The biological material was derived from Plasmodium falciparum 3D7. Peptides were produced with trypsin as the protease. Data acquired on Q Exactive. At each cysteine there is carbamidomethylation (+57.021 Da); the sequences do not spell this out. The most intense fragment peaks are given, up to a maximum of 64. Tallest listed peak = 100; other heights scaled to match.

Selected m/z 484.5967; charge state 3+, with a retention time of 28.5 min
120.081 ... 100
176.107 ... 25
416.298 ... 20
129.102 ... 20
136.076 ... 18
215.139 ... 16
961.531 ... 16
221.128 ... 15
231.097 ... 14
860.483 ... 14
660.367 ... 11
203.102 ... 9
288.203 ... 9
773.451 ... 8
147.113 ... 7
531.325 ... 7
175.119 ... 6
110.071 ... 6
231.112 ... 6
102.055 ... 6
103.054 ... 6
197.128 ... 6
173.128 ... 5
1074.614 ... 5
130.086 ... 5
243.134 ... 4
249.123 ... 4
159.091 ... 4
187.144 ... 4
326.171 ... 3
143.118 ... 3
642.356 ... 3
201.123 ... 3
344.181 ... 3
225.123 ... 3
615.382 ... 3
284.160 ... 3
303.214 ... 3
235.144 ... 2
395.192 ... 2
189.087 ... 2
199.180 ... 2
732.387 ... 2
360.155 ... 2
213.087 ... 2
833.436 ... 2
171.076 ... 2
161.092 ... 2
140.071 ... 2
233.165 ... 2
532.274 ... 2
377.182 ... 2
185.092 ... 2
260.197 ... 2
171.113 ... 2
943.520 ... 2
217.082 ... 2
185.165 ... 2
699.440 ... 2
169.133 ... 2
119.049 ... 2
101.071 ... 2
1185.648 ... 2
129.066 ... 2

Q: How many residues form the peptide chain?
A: Peptide length = 12 residues.

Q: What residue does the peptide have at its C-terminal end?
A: Lysine, written K.

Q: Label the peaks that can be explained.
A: 147.113 = y1 +K; 303.214 = y2 +R; 416.298 = y3 +I; 531.325 = y4 +D; 660.367 = y5 +E; 773.451 = y6 +L; 860.483 = y7 +S; 961.531 = y8 +T; 1074.614 = y9 +L; 249.123 = b2 +FT; 129.102 = y1-H2O; 130.086 = y1-NH3; 642.356 = y5-H2O; 943.520 = y8-H2O; 1185.648 = y10-H2O; 231.112 = b2-H2O; 360.155 = b3-H2O; 221.128 = a2; 161.092 = internal-TS-CO; 171.076 = internal-TS-H2O; 173.128 = internal-SL-CO; 187.144 = internal-LT-CO; 189.087 = internal-TS; 197.128 = internal-LT-H2O; 201.123 = internal-SL; 203.102 = internal-TE-CO; 213.087 = internal-TE-H2O; 215.139 = internal-LT; 225.123 = internal-EL-H2O; 231.097 = internal-TE; 243.134 = internal-EL; 326.171 = internal-TEL-H2O; 344.181 = internal-TEL; 102.055 = E immonium; 120.081 = F immonium

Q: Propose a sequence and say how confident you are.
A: FTELTSLEDIRK, 0.99

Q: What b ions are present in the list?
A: b2.

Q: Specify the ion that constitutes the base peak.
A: The signal at m/z 120.081 is annotated F immonium: the immonium ion of phenylalanine.